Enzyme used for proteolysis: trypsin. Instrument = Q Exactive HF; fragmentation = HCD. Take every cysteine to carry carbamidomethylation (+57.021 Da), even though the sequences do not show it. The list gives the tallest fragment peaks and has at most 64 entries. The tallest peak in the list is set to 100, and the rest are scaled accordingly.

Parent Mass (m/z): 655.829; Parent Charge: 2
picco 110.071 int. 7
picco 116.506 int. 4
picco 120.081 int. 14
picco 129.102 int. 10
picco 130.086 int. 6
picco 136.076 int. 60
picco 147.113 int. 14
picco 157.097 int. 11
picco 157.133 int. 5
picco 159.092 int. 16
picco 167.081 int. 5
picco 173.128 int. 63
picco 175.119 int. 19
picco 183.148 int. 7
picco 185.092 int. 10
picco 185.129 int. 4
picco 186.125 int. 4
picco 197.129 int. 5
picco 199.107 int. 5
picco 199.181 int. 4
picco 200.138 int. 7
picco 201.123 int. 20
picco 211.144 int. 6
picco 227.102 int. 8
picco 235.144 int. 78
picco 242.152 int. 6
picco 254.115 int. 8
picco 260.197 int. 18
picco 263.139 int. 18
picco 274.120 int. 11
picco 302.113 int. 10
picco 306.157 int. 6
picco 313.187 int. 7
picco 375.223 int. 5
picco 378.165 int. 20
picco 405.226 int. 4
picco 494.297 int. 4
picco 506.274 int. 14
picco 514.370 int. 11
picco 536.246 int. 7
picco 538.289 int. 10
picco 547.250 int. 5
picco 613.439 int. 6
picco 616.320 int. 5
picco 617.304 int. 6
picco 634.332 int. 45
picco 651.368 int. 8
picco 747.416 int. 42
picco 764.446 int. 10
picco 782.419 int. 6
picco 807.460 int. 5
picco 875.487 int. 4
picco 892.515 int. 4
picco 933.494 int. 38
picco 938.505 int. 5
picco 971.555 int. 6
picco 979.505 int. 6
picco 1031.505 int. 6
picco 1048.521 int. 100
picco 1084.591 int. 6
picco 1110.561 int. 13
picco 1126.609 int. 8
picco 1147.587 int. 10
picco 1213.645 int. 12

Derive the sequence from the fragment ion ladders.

The precursor appears at m/z 655.829 with charge 2+; its neutral mass is 1309.643 Da.

Take water plus a proton (19.018) as the start and read the y series from the C-terminus:
y1 175.119: +156.101 = R
y2 306.157: +131.038 = M
y3 405.226: +99.069 = V
y4 506.274: +101.048 = T
y5 634.332: +128.058 = Q
y6 747.416: +113.084 = L/I
y7 933.494: +186.078 = W
y8 1048.521: +115.027 = D
y9 1147.587: +99.066 = V
From the last y ion to the whole peptide (MH+): 163.06 = Y

b ions read from the N-terminal end; the starting point is a proton (1.007):
b2 263.139: +262.132 = tentatively V + Y, order unknown
b3 378.165: +115.026 = D

The peptide in the match is YVDWIQTVMR, at 1309.649 Da by calculation. Telling L from I takes more than these masses.

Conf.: 99%
Ions assigned: 1048.52 = y(8), 235.14 = a(2), 173.13 = int. TV-28, 136.08 = immonium Y, 634.33 = y(5), 747.42 = y(6), 933.49 = y(7), 378.17 = b(3), 201.12 = int. TV, 175.12 = y(1), 263.14 = b(2), 159.09 = immonium W, 506.27 = y(4), 274.12 = int. DW-28, 1147.59 = y(9), 302.11 = int. DW, 242.15 = int. IQ, 617.30 = y(5)-17, 306.16 = y(2), 616.32 = y(5)-18, 405.23 = y(3)